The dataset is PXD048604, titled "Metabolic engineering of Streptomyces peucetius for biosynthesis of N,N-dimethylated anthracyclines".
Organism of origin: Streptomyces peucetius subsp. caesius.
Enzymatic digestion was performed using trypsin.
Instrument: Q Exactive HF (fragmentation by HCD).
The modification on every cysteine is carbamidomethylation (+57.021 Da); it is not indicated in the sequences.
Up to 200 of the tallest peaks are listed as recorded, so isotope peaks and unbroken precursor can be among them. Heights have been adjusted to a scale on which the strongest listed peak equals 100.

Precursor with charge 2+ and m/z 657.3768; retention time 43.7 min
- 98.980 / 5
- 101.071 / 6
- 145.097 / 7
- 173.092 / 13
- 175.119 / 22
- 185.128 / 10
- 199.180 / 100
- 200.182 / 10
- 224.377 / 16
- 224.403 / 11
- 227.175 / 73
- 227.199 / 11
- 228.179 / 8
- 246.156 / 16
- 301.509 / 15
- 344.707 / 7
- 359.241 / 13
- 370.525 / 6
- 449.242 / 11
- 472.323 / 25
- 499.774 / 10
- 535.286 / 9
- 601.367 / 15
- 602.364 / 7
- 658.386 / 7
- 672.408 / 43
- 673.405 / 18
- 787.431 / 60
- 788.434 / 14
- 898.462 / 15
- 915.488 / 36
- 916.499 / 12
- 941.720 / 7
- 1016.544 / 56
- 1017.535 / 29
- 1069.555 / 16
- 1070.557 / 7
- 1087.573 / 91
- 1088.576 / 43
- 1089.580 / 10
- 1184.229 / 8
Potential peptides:
  ILATQDAELLAR (0.99)
Modifications: none | Elemental formula: C57H100N16O19 | Theoretical neutral mass: 1312.7351 Da | Precursor mass error: +3.0 ppm | Share of listed intensity explained: 83% | Bond coverage: 10 of 11 | Observed mass: 1312.739 Da
Fragment assignments:
mz,ion
101.071,imm(Q)
145.097,internal-AT-CO
173.092,internal-AT
175.119,y1
185.128,internal-LA
199.180,a2
200.182,a2 13C
227.175,b2
228.179,b2 13C
246.156,y2
359.241,y3
449.242,y8-H2O^2
472.323,y4
535.286,y10-H2O^2
601.367,y5
672.408,y6
787.431,y7
788.434,y7 13C
898.462,y8-NH3
915.488,y8
916.499,y8 13C
1016.544,y9
1069.555,y10-H2O
1070.557,y10-H2O 13C
1087.573,y10
1088.576,y10 13C
1089.580,y10 13C2